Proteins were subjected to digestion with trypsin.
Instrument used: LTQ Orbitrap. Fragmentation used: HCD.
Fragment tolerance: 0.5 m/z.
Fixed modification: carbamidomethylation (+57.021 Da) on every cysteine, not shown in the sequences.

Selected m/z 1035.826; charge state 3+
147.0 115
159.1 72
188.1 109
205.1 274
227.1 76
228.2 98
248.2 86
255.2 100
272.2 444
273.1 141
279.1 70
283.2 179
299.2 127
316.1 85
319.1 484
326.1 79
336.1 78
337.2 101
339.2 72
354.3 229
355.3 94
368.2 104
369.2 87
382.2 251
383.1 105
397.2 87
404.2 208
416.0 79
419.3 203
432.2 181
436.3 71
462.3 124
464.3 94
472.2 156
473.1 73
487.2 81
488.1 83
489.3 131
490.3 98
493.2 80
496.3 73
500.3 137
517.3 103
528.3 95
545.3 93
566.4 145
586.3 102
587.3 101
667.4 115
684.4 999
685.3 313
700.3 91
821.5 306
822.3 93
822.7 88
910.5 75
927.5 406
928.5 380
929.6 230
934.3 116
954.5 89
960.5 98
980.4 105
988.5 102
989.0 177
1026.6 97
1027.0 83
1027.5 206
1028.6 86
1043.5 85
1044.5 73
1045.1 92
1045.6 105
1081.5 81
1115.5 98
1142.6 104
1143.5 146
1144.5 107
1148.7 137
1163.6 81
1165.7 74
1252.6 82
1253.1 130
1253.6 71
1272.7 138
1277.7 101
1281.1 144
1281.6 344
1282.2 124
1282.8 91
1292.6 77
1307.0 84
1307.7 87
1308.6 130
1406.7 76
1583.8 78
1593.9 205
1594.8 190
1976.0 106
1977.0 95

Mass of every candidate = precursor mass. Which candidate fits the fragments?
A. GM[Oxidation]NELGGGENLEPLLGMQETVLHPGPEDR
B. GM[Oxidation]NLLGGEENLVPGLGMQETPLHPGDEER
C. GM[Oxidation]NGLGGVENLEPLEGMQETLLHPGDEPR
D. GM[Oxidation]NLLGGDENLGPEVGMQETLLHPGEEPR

The answer is GM[Oxidation]NLLGGDENLGPEVGMQETLLHPGEEPR, option D. Matching b and y ions: 6 for A, 7 for B, 10 for C and 17 for D.

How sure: confident, 99%
Fragment ions:
* 205.1 = b2
* 272.2 = y2
* 319.1 = b3
* 404.2 = a4
* 432.2 = b4
* 517.3 = a5
* 528.3 = b5-NH3
* 545.3 = b5
* 587.3 = y5
* 684.4 = y6
* 685.3 = y6 iso1
* 821.5 = y7
* 822.3 = y7 iso1
* 988.5 = y18 2+
* 1045.1 = y19 2+
* 1143.5 = b22 2+
* 1148.7 = y10
* 1252.6 = y23 2+
* 1277.7 = y11
* 1281.1 = y24 2+
* 1593.9 = y14
* 1594.8 = y14 iso1
* 1976.0 = y18
* 1977.0 = y18 iso1